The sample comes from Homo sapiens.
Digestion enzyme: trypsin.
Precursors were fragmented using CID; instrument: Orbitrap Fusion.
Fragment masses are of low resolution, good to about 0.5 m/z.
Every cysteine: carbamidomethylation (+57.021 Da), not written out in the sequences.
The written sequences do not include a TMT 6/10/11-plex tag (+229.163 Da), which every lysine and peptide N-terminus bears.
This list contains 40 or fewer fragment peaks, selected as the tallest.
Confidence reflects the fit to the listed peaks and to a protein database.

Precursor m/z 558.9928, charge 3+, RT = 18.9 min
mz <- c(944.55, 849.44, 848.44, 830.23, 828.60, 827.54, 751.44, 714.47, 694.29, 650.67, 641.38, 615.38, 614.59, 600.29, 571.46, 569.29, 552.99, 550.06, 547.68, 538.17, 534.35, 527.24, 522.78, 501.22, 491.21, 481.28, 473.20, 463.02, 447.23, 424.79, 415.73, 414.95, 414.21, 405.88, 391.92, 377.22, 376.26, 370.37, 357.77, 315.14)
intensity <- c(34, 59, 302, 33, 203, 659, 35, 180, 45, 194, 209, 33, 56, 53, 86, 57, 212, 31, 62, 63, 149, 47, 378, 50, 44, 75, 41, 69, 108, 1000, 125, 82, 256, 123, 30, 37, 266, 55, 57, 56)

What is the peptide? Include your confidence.
  SAIVNLPGCSAK (0.99)

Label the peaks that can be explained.
376.26 y(1)
377.22 y(1) M+1
414.21 b(6)^2
415.73 y(6)-H2O^2
424.79 y(6)^2
447.23 y(2)
463.02 b(7)^2
481.28 y(7)^2
491.21 b(8)^2
501.22 b(3)
534.35 y(3)
552.99 precursor-H2O^3
571.46 b(9)^2
600.29 b(4)
641.38 b(11)-H2O^2
650.67 b(11)^2
694.29 y(4)
714.47 b(5)
751.44 y(5)
827.54 b(6)
828.60 b(6) M+1
848.44 y(6)
849.44 y(6) M+1
944.55 y(7)-NH3

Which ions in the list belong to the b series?
b3, b4, b5, b6, b7, b8, b9 and b11.

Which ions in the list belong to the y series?
y1, y2, y3, y4, y5, y6 and y7.

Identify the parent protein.
Coatomer subunit gamma-1 (COPG1, Q9Y678), residues 272 to 283.